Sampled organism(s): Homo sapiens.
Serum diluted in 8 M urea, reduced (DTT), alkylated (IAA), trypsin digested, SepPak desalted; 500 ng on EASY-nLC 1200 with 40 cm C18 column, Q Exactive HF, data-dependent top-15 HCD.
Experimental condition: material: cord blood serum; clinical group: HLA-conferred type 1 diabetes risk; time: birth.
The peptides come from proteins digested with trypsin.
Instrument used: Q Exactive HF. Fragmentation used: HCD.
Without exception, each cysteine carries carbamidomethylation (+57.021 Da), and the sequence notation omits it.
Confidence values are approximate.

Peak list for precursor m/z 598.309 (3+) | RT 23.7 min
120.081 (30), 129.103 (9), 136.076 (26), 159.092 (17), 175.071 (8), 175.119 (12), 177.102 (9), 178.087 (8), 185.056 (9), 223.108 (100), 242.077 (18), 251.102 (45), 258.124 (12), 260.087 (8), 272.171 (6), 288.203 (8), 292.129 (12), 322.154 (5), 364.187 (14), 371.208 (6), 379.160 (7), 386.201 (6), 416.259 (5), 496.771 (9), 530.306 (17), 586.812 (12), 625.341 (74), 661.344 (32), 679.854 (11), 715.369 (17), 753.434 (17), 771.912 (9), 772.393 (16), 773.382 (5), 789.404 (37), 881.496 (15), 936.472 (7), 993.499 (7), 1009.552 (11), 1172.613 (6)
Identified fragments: {"175.119": "y1 +R", "272.171": "y2 +P", "625.341": "y6", "753.434": "y7 +K", "881.496": "y8 +Q", "1009.552": "y9 +Q", "1172.613": "y10 +Y", "586.812": "y10++", "679.854": "y11++ +W", "715.369": "y12++ +A", "771.912": "y13++ +L", "251.102": "b2 +SY", "364.187": "b3 +L", "496.771": "y9-NH3++", "223.108": "a2", "258.124": "int(AW)", "292.129": "int(YQ)", "371.208": "int(LAW)", "136.076": "Imm-Y", "159.092": "Imm-W"}
Hits:
* SYLAWYQQKPGQAPR [99%]
Modified residues: none
Chemical formula: C83H121N23O22
Matched intensity: 63%
Backbone bonds with an ion: 10 of 14
Neutral mass: 1791.905 Da
Termini: one end was not made by the enzyme
Residues whose order the peaks leave open: S1-Y2, P10-A13